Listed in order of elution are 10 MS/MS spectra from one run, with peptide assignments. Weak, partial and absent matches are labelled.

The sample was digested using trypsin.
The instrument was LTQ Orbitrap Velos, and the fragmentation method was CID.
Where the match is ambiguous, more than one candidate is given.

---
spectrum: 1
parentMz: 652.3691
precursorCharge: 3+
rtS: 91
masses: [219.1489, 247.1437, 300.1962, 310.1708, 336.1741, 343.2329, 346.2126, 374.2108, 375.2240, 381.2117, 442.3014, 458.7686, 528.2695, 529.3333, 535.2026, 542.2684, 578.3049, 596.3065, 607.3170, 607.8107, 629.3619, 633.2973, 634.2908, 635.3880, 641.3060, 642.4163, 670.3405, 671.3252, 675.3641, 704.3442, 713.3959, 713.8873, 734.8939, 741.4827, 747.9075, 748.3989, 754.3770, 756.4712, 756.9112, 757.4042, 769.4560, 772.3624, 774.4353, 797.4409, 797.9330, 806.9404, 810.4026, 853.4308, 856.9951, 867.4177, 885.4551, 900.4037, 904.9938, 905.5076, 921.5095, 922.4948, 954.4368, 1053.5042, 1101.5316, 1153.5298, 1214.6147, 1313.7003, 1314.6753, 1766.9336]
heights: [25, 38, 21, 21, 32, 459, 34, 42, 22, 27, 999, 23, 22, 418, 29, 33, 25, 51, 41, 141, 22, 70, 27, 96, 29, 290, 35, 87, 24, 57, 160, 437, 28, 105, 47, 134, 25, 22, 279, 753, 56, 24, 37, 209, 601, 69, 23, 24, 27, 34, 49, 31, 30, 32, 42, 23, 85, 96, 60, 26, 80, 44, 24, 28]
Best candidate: unknown

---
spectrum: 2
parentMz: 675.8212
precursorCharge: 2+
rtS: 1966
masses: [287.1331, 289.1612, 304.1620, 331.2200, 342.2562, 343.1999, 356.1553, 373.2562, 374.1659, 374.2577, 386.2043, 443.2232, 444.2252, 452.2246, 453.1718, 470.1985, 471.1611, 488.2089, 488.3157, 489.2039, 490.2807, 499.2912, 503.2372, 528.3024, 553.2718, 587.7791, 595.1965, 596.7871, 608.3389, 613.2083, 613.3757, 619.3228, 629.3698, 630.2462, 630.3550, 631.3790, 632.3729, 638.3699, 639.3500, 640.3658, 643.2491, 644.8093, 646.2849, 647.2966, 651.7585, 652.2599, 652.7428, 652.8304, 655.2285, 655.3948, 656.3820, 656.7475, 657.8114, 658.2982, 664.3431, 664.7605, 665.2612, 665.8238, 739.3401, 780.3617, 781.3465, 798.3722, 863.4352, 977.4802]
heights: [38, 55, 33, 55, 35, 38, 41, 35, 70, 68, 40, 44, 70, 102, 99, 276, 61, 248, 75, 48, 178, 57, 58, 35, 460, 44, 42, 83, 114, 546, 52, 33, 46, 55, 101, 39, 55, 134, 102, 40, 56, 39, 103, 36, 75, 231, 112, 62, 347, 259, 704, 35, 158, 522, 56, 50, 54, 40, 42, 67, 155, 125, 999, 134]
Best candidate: no reliable match

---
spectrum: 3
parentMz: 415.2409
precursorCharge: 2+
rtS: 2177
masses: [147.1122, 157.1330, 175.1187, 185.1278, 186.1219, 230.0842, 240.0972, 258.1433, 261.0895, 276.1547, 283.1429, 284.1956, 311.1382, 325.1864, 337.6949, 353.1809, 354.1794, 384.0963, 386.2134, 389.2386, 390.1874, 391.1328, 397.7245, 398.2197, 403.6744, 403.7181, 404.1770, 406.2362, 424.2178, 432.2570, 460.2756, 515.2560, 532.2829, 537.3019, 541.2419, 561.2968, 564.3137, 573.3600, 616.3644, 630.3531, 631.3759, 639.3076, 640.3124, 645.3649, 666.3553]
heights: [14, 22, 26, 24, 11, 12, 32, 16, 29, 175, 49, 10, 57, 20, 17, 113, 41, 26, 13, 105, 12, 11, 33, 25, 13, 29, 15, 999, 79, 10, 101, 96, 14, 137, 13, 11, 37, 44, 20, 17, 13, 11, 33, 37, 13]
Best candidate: QQLAIEK
Match probability: 95%
Marked peaks:
ion	m/z
y1 +K	147.1122
y2 +E	276.1547
y3 +I	389.2386
y4 +A	460.2756
y5 +L	573.3600
y2-H2O	258.1433
b2-NH3	240.0972
b3-NH3	353.1809
b4-NH3	424.2178
b5-NH3	537.3019
precursor-H2O 2+	406.2362
int(LA-CO)	157.1330
int(LA)	185.1278

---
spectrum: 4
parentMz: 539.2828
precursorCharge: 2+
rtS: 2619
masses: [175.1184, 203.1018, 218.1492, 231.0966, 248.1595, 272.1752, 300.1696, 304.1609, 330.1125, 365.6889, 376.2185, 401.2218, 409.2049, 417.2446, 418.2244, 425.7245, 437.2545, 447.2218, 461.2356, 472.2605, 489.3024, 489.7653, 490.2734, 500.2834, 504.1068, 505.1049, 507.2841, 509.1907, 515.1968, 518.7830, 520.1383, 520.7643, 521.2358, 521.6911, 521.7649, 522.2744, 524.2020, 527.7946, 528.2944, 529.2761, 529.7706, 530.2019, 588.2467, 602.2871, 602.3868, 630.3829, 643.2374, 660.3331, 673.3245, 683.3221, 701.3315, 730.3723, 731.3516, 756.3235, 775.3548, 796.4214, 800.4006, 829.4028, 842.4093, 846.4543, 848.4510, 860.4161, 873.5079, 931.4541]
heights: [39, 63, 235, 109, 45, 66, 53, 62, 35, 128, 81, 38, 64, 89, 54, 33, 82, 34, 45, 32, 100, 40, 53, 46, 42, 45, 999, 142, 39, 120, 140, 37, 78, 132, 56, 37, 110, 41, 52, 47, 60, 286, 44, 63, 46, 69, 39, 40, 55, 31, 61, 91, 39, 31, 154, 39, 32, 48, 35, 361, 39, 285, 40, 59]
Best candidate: no peptide assigned

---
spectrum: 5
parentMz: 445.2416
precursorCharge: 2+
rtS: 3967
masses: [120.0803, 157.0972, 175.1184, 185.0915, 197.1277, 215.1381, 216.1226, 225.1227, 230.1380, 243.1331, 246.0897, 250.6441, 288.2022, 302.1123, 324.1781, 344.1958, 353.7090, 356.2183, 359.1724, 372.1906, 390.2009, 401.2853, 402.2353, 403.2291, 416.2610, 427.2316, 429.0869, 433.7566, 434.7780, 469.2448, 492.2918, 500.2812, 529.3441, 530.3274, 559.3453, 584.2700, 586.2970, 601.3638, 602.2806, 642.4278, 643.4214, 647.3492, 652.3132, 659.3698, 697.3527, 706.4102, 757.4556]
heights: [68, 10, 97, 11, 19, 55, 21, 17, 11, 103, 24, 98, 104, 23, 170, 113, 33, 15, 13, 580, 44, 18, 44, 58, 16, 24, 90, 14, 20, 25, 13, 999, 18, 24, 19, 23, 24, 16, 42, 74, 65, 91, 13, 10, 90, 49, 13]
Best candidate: ELFPDIR
Match probability: 80%
Marked peaks:
ion	m/z
y1 +R	175.1184
y2 +I	288.2022
y3 +D	403.2291
y4 +P	500.2812
y4 2+	250.6441
y5 +F	647.3492
y5 2+	324.1781
b2 +EL	243.1331
b3 +F	390.2009
b5 +PD	602.2806
b2-H2O	225.1227
b3-H2O	372.1906
b4-H2O	469.2448
b5-H2O	584.2700
b6-H2O	697.3527
a2	215.1381
imm F	120.0803

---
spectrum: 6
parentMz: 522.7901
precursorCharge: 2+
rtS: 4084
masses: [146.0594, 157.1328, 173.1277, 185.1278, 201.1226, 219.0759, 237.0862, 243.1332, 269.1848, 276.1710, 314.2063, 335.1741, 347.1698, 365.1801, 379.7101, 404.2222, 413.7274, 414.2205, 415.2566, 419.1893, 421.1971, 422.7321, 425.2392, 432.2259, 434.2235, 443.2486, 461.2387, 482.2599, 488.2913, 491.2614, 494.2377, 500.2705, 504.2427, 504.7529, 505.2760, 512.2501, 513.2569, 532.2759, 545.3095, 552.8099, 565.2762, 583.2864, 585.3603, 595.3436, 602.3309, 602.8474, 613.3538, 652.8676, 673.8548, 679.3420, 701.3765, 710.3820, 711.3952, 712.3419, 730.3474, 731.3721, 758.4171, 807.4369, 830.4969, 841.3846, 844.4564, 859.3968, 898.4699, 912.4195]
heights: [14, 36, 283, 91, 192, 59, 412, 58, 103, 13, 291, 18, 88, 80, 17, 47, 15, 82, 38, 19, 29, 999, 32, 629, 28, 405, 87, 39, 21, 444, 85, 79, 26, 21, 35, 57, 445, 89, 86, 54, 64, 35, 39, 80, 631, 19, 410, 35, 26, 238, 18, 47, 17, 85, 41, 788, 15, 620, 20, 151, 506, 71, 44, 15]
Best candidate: no peptide assigned

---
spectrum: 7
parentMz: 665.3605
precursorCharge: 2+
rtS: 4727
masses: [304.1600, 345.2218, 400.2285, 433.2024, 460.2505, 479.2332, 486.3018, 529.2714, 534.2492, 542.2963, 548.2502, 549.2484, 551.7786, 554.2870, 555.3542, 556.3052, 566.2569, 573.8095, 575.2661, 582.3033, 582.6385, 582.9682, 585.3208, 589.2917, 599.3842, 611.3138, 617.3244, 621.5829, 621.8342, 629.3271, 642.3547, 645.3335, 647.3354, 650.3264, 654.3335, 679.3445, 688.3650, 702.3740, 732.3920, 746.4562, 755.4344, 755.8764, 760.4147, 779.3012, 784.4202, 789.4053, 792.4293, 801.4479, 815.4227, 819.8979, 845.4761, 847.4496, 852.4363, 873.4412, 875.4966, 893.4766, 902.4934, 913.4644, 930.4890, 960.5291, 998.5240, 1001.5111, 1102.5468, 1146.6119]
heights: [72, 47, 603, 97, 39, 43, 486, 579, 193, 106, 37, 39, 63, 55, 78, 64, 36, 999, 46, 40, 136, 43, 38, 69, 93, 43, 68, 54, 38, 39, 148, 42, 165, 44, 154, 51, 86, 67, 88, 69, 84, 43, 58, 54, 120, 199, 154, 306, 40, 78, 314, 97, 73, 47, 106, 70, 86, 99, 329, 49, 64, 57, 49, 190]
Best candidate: AFINELLEPQR
Match probability: 90%
Marked peaks:
ion	m/z
y3 +PQR	400.2285
y4 +E	529.2714
y5 +L	642.3547
y6 +L	755.4344
y8 +NE	998.5240
y9 2+ +I	556.3052
b6	688.3650
b7 +L	801.4479
b8 +E	930.4890
b7-NH3	784.4202
b8-NH3	913.4644
a8	902.4934

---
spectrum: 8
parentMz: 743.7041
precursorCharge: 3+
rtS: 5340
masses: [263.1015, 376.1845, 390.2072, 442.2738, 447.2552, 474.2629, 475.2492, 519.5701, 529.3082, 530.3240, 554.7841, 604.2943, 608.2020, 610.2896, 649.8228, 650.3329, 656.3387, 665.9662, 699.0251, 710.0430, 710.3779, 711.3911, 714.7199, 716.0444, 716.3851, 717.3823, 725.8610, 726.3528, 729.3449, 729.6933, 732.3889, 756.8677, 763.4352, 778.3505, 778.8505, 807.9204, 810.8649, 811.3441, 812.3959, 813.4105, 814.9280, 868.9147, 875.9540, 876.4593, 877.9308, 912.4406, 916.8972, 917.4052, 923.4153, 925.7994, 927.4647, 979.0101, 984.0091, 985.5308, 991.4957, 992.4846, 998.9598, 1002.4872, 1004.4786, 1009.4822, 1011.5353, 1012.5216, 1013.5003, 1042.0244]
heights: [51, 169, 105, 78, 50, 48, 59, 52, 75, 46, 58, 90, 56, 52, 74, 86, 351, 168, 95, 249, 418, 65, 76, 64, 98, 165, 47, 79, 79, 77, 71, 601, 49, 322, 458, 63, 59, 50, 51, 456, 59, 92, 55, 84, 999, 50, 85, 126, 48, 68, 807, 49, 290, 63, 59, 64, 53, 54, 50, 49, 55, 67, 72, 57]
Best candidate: FDIVEIPEEFKEEASKYR
Match probability: 90%
Marked peaks:
ion	m/z
y12 2+	756.8677
y13 2+ +I	813.4105
y14 2+ +E	877.9308
y15 2+ +V	927.4647
y16 2+ +I	984.0091
y16 3+	656.3387
b2 +FD	263.1015
b3 +I	376.1845
b4 +V	475.2492
b5 +E	604.2943
b6 +I	717.3823
y14-H2O 2+	868.9147
a4	447.2552

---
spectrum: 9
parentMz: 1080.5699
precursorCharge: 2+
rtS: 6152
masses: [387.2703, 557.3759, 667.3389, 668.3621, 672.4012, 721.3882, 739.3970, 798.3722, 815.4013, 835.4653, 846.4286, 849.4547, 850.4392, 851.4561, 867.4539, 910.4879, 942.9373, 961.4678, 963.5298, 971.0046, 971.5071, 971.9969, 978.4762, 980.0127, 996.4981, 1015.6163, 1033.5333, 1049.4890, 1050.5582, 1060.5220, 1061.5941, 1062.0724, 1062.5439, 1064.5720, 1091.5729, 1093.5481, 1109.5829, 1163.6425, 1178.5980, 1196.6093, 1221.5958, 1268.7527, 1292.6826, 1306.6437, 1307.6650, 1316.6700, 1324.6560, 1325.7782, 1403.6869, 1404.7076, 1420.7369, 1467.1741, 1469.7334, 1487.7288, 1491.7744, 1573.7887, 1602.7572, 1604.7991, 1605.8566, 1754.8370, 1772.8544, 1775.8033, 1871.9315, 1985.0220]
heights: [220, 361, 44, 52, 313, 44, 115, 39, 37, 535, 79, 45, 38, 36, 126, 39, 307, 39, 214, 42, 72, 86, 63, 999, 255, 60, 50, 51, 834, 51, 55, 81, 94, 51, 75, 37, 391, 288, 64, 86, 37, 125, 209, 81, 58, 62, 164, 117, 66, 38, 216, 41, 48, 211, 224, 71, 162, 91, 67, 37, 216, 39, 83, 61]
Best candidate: no reliable match

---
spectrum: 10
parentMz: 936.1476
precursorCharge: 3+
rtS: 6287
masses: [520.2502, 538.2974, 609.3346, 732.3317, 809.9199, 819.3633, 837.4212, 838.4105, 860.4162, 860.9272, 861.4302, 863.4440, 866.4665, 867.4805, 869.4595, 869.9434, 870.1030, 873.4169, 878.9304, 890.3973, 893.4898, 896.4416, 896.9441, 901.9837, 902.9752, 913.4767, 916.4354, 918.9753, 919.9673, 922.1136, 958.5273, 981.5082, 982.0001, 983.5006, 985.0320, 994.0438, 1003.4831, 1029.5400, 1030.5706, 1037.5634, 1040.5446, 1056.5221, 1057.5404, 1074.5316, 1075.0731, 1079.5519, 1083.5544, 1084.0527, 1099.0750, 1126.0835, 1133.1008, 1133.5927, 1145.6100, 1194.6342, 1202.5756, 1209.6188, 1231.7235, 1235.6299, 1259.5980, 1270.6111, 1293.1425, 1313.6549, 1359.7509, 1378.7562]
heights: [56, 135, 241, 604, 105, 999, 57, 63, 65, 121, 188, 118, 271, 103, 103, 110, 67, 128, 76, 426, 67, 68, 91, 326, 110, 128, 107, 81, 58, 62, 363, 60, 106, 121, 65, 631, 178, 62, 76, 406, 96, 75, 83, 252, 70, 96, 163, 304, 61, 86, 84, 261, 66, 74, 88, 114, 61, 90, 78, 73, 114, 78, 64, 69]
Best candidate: unidentified